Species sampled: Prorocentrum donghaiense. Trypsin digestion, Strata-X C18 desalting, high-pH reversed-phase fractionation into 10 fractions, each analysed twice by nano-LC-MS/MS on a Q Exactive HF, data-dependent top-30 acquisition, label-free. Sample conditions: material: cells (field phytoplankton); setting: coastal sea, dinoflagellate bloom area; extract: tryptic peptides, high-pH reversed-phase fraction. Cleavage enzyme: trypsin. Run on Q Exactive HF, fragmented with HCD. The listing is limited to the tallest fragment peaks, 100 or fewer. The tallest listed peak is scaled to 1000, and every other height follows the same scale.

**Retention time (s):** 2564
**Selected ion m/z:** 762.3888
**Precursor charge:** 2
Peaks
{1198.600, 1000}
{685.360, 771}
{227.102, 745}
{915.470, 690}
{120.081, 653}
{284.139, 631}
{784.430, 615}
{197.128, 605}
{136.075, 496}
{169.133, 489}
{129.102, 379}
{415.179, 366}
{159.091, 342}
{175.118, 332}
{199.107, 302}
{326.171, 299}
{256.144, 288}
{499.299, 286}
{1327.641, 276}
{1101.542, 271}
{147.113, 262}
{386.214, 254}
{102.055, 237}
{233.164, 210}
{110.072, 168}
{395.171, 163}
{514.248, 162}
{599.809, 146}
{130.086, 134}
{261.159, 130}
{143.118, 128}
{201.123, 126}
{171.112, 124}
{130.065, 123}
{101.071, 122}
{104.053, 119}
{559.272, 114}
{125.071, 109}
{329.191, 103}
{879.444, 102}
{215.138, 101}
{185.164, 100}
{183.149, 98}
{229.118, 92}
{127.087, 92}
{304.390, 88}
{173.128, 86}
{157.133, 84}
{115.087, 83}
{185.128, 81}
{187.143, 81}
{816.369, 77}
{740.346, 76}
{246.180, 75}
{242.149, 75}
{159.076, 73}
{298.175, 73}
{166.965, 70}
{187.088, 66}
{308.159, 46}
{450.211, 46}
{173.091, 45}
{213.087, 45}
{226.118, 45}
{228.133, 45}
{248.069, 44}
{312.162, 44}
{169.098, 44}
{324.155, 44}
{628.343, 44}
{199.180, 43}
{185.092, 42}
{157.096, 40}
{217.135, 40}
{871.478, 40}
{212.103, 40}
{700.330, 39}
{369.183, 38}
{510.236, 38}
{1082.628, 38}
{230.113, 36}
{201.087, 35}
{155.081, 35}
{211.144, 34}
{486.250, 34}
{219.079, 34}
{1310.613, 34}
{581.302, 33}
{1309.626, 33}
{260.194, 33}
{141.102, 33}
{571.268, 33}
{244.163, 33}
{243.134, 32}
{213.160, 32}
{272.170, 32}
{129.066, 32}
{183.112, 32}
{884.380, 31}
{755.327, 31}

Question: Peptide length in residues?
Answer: The peptide has 14 residues.

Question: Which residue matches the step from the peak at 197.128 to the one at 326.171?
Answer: The distance between the peaks is 129.043, which fits the residue mass of glutamate (E), 129.043.

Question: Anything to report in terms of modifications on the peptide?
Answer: No, none to report.

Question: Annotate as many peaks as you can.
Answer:
102.055  immonium E
104.053  immonium M
127.087  internal GP-28
129.102  internal VG-28
143.118  internal LG-28
155.081  internal GP
157.096  internal VG
159.091  immonium W
169.133  a2
171.112  internal LG
175.118  y1
197.128  b2
199.107  internal PE-28
212.103  internal GPG
215.138  internal EL-28
227.102  internal PE
243.134  internal EL
256.144  internal PW-28
284.139  internal PW
298.175  a3
308.159  b3-18
312.162  y3-17
324.155  internal PEP
326.171  b3
329.191  y3
369.183  y4-17
386.214  y4
415.179  internal PWM
499.299  y5
510.236  internal PEPW
514.248  internal PWMV
571.268  internal PWMVG
599.809  y11^2+
628.343  y6
685.360  y7
740.346  b6
784.430  y8
915.470  y9
1101.542  y10
1198.600  y11
1309.626  y12-18
1310.613  y12-17
1327.641  y12

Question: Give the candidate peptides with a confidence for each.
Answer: VPEPWMVGELGPGR
How sure: firm
Alternative assignments: none

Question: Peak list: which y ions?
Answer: y1, y3, y4, y5, y6, y7, y8, y9, y10, y11 and y12.

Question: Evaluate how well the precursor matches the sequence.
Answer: +1.8 ppm, based on a calculated m/z of 762.3874.

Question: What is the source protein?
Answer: protein-ribulosamine 3-kinase (PCOR1329_LOCUS5845, A0ABN9PX19, Prorocentrum cordatum), residues 150 to 163.